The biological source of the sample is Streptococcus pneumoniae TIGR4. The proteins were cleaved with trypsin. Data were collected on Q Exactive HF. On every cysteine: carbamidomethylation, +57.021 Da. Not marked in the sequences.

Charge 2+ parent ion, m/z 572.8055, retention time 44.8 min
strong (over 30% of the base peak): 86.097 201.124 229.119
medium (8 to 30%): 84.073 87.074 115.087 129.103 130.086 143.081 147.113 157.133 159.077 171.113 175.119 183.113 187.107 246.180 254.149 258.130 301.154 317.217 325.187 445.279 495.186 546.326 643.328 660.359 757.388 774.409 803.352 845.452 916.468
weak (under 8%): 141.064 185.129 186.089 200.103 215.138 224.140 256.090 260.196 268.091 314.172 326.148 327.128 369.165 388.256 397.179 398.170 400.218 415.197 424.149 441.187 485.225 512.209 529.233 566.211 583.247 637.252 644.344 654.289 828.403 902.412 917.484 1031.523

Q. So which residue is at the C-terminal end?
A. The residue is lysine (K).

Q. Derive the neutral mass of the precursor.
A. Applying (m/z − 1.00728) × 2 yields 1143.596 Da.

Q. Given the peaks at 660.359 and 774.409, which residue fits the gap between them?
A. Delta = 114.050; match: asparagine (N) (residue mass 114.043).

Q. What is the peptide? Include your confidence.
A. LDAANNTGAAVK [90%]

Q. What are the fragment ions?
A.
* 86.097 = L/I immonium
* 115.087 = int AA-CO
* 129.103 = y1-H2O
* 130.086 = y1-NH3
* 143.081 = int AA
* 147.113 = y1
* 159.077 = int TG
* 171.113 = int AV
* 186.089 = int AN
* 200.103 = int GAA
* 201.124 = a2
* 229.119 = b2
* 246.180 = y2
* 301.154 = int TGAA
* 317.217 = y3
* 388.256 = y4
* 445.279 = y5
* 546.326 = y6
* 643.328 = y7-NH3
* 660.359 = y7
* 757.388 = y8-NH3
* 774.409 = y8
* 845.452 = y9
* 916.468 = y10
* 1031.523 = y11

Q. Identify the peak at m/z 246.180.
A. Assignment for m/z 246.180: y2, i.e. the last 2 residues (VK), charge 1+.

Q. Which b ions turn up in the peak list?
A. b2.

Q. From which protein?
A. Small ribosomal subunit protein uS7 (rpsG, Q97SQ4), residues 125 to 136.

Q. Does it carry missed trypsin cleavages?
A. It has none.